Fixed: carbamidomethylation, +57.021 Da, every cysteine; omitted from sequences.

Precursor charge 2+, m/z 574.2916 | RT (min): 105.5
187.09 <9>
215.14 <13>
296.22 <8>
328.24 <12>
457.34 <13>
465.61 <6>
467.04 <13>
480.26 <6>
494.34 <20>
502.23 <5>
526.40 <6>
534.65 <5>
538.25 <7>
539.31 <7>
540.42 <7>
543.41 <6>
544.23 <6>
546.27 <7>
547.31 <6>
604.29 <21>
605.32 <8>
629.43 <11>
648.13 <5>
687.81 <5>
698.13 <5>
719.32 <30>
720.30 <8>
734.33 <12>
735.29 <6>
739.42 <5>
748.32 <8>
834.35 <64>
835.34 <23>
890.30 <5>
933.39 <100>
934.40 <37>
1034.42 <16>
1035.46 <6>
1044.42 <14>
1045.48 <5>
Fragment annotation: 328.24 y2, 457.34 y3, 604.29 y4, 719.32 y5, 834.35 y6, 933.39 y7, 467.04 y7^2, 1034.42 y8, 215.14 b2, 544.23 b5, 296.22 b3-18, 187.09 a2, 605.32 y4 iso1, 720.30 y5 iso1, 835.34 y6 iso1, 934.40 y7 iso1, 1035.46 y8 iso1
Likeliest peptide: LTVDDFEFR(+6.02), very strong
Mods: a heavy SILAC label on R9
Chemical formula: C46[13C]6H76N12O17
Calculated mass: 1146.5653 Da
Precursor error: +2.9 ppm
Cleavages seen: 7 of 8
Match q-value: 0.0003
Protein: Importin-11 (IPO11, Q9UI26)
Residues: 541-549
Species: Homo sapiens

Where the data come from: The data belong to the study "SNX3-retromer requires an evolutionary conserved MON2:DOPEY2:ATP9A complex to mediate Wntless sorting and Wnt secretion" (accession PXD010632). The sample was obtained from Homo sapiens. Recorded for this sample: strain: RPE-1; material: cell lysate; extract: GFP nanotrap immunoprecipitation; silac channels: GFP (light), GFP-SNX3 (medium), GFP-SNX12 (heavy). The peptides come from proteins digested with trypsin. Spectra were acquired by CID fragmentation; the instrument was LTQ Orbitrap Velos. Fragment masses are of low resolution, good to about 0.5 m/z.